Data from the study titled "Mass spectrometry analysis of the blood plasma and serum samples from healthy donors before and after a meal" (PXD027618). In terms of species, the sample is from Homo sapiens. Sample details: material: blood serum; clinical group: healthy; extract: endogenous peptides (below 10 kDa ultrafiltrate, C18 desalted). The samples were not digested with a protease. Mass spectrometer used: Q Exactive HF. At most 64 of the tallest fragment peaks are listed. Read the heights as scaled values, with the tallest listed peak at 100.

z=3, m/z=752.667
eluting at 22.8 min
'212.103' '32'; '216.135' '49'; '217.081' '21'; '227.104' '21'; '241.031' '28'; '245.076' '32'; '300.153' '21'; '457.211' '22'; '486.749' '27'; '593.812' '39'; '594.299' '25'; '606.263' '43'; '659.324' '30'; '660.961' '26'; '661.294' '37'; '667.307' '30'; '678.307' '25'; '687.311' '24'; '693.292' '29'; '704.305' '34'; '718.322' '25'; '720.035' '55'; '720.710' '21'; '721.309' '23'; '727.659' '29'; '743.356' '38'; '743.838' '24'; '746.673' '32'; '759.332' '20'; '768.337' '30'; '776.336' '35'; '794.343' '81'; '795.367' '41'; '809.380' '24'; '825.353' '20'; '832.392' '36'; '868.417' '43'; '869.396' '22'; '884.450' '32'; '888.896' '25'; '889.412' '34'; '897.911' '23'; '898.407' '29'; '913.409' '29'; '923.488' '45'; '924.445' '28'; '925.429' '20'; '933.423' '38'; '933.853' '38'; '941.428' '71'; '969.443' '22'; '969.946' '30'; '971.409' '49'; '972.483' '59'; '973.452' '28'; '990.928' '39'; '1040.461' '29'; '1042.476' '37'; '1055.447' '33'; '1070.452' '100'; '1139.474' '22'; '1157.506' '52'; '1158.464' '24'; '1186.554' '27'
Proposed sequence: YNRGDSTFESKSYKMADEAG (very strong)
Mods: none; Elemental formula: C95H142N26O36S; Calculated monoisotopic mass: 2254.9801 Da; Intensity explained: 49%; Cleavages seen: 13 of 19; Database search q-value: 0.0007; Protein's organism: Homo sapiens; Precursor neutral mass: 2254.979 Da
Explained peaks:
- 216.135: internal SK
- 217.081: internal ES
- 245.076: internal DE
- 606.263: b5
- 678.307: b12-NH3²⁺
- 693.292: b6
- 704.305: y7-NH3
- 721.309: y7
- 746.673: precursor-H2O³⁺
- 759.332: b13-H2O²⁺
- 768.337: b13²⁺
- 776.336: b7-H2O
- 794.343: b7
- 832.392: b14²⁺
- 888.896: b15-H2O²⁺
- 889.412: b15-NH3²⁺
- 897.911: b15²⁺
- 898.407: b15²⁺ iso1
- 913.409: a8
- 933.423: b16²⁺
- 941.428: b8
- 971.409: y9
- 990.928: b17²⁺
- 1055.447: b18²⁺
- 1070.452: b9
- 1139.474: b10-H2O
- 1157.506: b10
- 1186.554: y11